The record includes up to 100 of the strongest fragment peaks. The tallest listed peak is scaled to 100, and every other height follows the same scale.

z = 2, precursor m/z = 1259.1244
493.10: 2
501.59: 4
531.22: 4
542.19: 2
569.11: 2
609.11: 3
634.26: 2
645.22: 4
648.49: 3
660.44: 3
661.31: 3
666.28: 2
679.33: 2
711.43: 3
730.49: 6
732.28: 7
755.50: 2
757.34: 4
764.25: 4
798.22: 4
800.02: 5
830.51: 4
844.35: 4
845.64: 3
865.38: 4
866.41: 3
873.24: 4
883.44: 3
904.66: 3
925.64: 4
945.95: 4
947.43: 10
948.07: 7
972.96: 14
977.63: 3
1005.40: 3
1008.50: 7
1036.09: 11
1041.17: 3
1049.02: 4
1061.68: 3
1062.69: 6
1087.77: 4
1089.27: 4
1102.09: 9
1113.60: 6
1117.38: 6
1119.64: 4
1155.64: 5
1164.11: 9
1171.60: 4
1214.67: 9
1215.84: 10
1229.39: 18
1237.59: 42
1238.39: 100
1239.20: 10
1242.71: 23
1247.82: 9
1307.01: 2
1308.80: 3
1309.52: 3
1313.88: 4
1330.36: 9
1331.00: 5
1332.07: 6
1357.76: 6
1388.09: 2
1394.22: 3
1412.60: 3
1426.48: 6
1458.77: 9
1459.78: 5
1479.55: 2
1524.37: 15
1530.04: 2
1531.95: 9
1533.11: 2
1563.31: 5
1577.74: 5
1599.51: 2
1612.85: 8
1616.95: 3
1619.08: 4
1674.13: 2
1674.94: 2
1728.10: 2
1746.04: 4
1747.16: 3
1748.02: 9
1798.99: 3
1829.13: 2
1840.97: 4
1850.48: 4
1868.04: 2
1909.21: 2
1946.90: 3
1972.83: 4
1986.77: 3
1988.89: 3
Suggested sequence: [Carbamyl]-FGYVDFESAEDLEKALELTGLK, 40%
Neutral mass: 2516.234 Da
Fragment annotation: [(660.44, "y_6"), (972.96, "y_9"), (1214.67, "y_11"), (1458.77, "y_13"), (1616.95, "y_15"), (1746.04, "y_16"), (947.43, "y_17 2+"), (1164.11, "y_21 2+"), (883.44, "b_7-H2O"), (1840.97, "b_16-NH3"), (1459.78, "y_13 isotope"), (1747.16, "y_16 isotope")]

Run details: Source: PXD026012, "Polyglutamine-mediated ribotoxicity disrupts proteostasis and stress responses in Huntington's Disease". Organisms in this study: Homo sapiens and Mus musculus. Experimental condition: method: CID, ion trap MS/MS peak list (MaxQuant). The digest was prepared with trypsin. Fragments were measured at unit resolution, so match them within 0.5 m/z.